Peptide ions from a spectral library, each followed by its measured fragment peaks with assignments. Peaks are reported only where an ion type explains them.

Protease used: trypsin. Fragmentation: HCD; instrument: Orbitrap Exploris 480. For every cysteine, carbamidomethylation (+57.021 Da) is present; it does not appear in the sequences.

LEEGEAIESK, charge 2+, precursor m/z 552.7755
129.102   1000 [y(1)-H2O] / 130.086   133 [y(1)-NH3] / 147.113   324 [y(1)] / 215.139   936 [a(2)] /
234.145   254 [y(2)] / 243.133   461 [b(2)] / 258.108   115 [internal GEA] / 298.103   92 [internal EEG-H2O] /
316.112   84 [internal EEG] / 345.176   160 [y(3)-H2O] / 363.186   218 [y(3)] / 387.150   114 [internal EGEA] /
476.270   136 [y(4)] / 547.311   154 [y(5)] / 733.375   304 [y(7)] / 862.412   454 [y(8)] /
973.439   73 [y(9)-H2O] / 991.451   208 [y(9)]
Match confidence: 0.99

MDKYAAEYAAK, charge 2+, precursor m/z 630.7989
129.102   1000 [y(1)-H2O] / 130.086   138 [y(1)-NH3] / 136.075   332 [imm(Y)] / 147.112   345 [y(1)] /
200.138   59 [y(2)-H2O] / 201.123   62 [y(2)-NH3] / 218.149   175 [y(2)] / 289.186   84 [y(3)] /
435.184   77 [internal YAAE] / 452.249   82 [y(4)] / 507.768   77 [y(9)²⁺] / 538.229   81 [b(4)] /
565.281   61 [y(10)²⁺] / 652.326   109 [y(6)] / 723.365   255 [y(7)] / 886.429   278 [y(8)] /
1014.533   51 [y(9)] / 1129.544   57 [y(10)]
Match confidence: 0.99

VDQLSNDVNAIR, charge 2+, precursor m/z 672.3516
175.118   289 [y(1)] / 187.107   145 [a(2)] / 215.102   162 [b(2)] / 288.200   55 [y(2)] /
343.160   370 [b(3)] / 359.234   61 [y(3)] / 456.247   55 [b(4)] / 473.282   151 [y(4)] /
556.296   84 [y(10)-H2O²⁺] / 572.350   222 [y(5)] / 687.380   170 [y(6)] / 801.418   273 [y(7)] /
871.421   85 [b(8)] / 888.448   1000 [y(8)] / 1001.532   427 [y(9)] / 1112.563   87 [y(10)-NH3] /
1129.586   57 [y(10)] / 1244.621   63 [y(11)]
Match confidence: 0.99

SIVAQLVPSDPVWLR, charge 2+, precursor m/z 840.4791
143.117   62 [internal VA-CO] / 159.091   71 [imm(W)] / 169.133   117 [internal VP-CO] / 171.112   101 [internal VA] /
173.127   189 [a(2)] / 175.118   173 [y(1)] / 185.164   62 [internal IV-CO] / 197.128   92 [internal VP] /
200.101   104 [internal AQ] / 201.122   392 [b(2)] / 213.086   54 [internal DP] / 213.158   52 [internal IV] /
242.148   84 [internal QL] / 282.179   81 [b(3)-H2O] / 299.170   126 [internal VAQ] / 300.192   181 [b(3)] /
313.187   113 [internal AQL] / 371.228   83 [b(4)] / 481.275   93 [b(5)-H2O] / 499.281   79 [b(5)] /
594.355   71 [b(6)-H2O] / 612.365   83 [b(6)] / 670.400   705 [y(5)] / 952.485   52 [y(8)-NH3] /
969.508   1000 [y(8)] / 1068.577   321 [y(9)] / 1181.663   187 [y(10)] / 1309.711   66 [y(11)] /
1380.762   74 [y(12)]
Match confidence: 0.99

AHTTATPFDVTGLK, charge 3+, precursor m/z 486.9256
110.070   411 [imm(H)] / 120.080   333 [imm(F)] / 129.101   1000 [y(1)-H2O] / 130.085   284 [y(1)-NH3] /
147.112   551 [y(1)] / 201.122   267 [y(4)-NH3²⁺] / 209.102   499 [b(2)] / 260.195   119 [y(2)] /
283.137   157 [b(6)-H2O²⁺] / 310.146   139 [b(3)] / 317.216   223 [y(3)] / 360.153   206 [internal PFD] /
393.187   131 [b(4)-H2O] / 411.196   99 [b(4)] / 418.261   369 [y(4)] / 438.741   214 [y(8)²⁺] /
464.221   220 [b(5)-H2O] / 482.232   203 [b(5)] / 517.333   211 [y(5)] / 565.268   366 [b(6)-H2O] /
583.279   227 [b(6)] / 779.424   459 [y(7)] / 876.477   213 [y(8)]
Match confidence: 0.99